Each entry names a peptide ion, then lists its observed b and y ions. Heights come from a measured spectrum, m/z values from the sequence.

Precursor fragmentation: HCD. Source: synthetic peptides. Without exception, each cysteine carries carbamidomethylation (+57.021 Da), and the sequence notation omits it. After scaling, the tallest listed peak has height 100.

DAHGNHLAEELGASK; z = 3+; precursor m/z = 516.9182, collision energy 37
  {147.113, 41} y1
  {187.071, 2} b2
  {234.145, 53} y2
  {302.669, 5} y6++
  {305.182, 23} y3
  {316.630, 51} b6++
  {324.130, 19} b3
  {362.203, 59} y4
  {373.172, 22} b7++
  {381.152, 9} b4
  {408.691, 22} b8++
  {473.212, 27} b9++
  {475.287, 45} y5
  {495.195, 35} b5
  {527.780, 5} y10++
  {537.734, 33} b10++
  {604.330, 18} y6
  {613.312, 7} y12++
  {632.254, 100} b6
  {681.842, 7} y13++
  {717.360, 5} y14++
  {733.373, 27} y7
  {745.338, 7} b7
  {804.410, 75} y8
  {816.375, 5} b8
  {917.494, 9} y9
  {1074.460, 5} b10

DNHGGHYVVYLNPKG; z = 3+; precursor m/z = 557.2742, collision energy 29
  {204.134, 9} y2
  {230.077, 7} b2
  {301.187, 47} y3
  {309.623, 24} b6++
  {346.192, 3} y6++
  {367.136, 8} b3
  {391.154, 100} b7++
  {395.727, 1} y7++
  {415.230, 18} y4
  {440.688, 80} b8++
  {490.223, 58} b9++
  {528.314, 20} y5
  {571.754, 41} b10++
  {618.238, 49} b6
  {628.296, 14} b11++
  {652.343, 12} y12++
  {685.318, 9} b12++
  {691.377, 51} y6
  {720.873, 8} y13++
  {781.301, 15} b7
  {790.446, 66} y7
  {880.370, 9} b8
  {889.514, 19} y8
  {979.438, 9} b9
  {1052.578, 3} y9
  {1142.501, 4} b10

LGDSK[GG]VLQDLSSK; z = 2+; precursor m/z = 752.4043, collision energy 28
  {147.113, 14} y1
  {171.113, 4} b2
  {234.145, 22} y2
  {286.140, 10} b3
  {321.177, 35} y3
  {373.172, 8} b4
  {434.261, 25} y4
  {549.288, 35} y5
  {566.322, 7} y9++
  {609.838, 39} y10++
  {615.310, 36} b5
  {667.352, 33} y11++
  {677.346, 50} y6
  {695.862, 60} y12++
  {714.378, 50} b6
  {790.430, 100} y7
  {827.462, 25} b7
  {889.499, 77} y8
  {955.521, 14} b8
  {1070.548, 18} b9
  {1131.637, 19} y9
  {1183.632, 17} b10
  {1218.669, 6} y10
  {1270.664, 8} b11
  {1333.696, 3} y11
  {1357.696, 6} b12
  {1390.717, 4} y12

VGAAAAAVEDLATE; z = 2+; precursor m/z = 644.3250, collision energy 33
  {148.060, 61} y1
  {157.097, 14} b2
  {228.134, 22} b3
  {249.108, 100} y2
  {299.171, 13} b4
  {320.145, 5} y3
  {370.208, 15} b5
  {433.229, 1} y4
  {441.246, 24} b6
  {512.283, 29} b7
  {611.351, 14} b8
  {677.299, 1} y6
  {740.394, 6} b9
  {855.421, 26} b10
  {968.505, 6} b11
  {1039.542, 1} b12

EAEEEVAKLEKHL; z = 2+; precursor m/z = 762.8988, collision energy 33
  {201.087, 52} b2
  {269.161, 100} y2
  {330.130, 60} b3
  {397.256, 14} y3
  {459.172, 48} b4
  {526.298, 14} y4
  {588.215, 39} b5
  {598.338, 23} y10++
  {639.382, 18} y5
  {662.859, 12} y11++
  {687.283, 18} b6
  {767.477, 19} y6
  {838.515, 34} y7
  {937.583, 27} y8
  {999.499, 15} b9
  {1066.625, 16} y9
  {1256.637, 14} b11

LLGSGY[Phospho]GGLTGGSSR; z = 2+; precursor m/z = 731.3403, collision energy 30
  {175.119, 5} y1
  {227.175, 35} b2
  {262.151, 5} y2
  {284.197, 14} b3
  {349.183, 5} y3
  {371.229, 5} b4
  {406.204, 12} y4
  {463.226, 48} y5
  {517.719, 2} y10++
  {546.229, 15} y11++
  {564.274, 56} y6
  {589.746, 22} y12++
  {618.256, 46} y13++
  {671.280, 4} b6
  {674.798, 29} y14++
  {677.358, 14} y7
  {734.379, 23} y8
  {785.323, 3} b8
  {791.401, 79} y9
  {1034.430, 23} y10
  {1091.452, 48} y11
  {1178.484, 24} y12
  {1235.505, 100} y13
  {1348.589, 4} y14

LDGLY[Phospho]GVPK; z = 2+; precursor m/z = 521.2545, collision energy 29
  {147.113, 13} y1
  {229.118, 44} b2
  {244.166, 96} y2
  {286.140, 23} b3
  {343.234, 2} y3
  {378.688, 4} y6++
  {399.224, 3} b4
  {400.255, 14} y4
  {407.199, 18} y7++
  {464.712, 9} y8++
  {642.253, 1} b5
  {643.285, 57} y5
  {699.275, 2} b6
  {756.369, 10} y6
  {798.343, 8} b7
  {813.391, 100} y7
  {928.418, 74} y8

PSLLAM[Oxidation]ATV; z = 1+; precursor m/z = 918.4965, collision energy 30
  {185.092, 23} b2
  {290.171, 7} y3
  {298.176, 100} b3
  {411.260, 65} b4
  {437.206, 14} y4
  {482.297, 64} b5
  {508.244, 12} y5
  {621.328, 4} y6
  {629.333, 35} b6
  {700.370, 45} b7
  {734.412, 4} y7
  {801.417, 17} b8

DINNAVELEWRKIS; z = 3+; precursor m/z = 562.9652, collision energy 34
  {106.050, 21} y1
  {219.134, 11} y2
  {229.118, 74} b2
  {343.161, 11} b3
  {345.208, 5} y5++
  {347.229, 11} y3
  {466.272, 21} y7++
  {503.330, 11} y4
  {528.241, 11} b5
  {530.793, 42} y8++
  {580.327, 58} y9++
  {615.846, 47} y10++
  {672.867, 42} y11++
  {689.409, 37} y5
  {729.889, 100} y12++
  {791.423, 11} b13++
  {818.452, 32} y6
  {931.536, 26} y7
  {1060.579, 42} y8
  {1159.647, 21} y9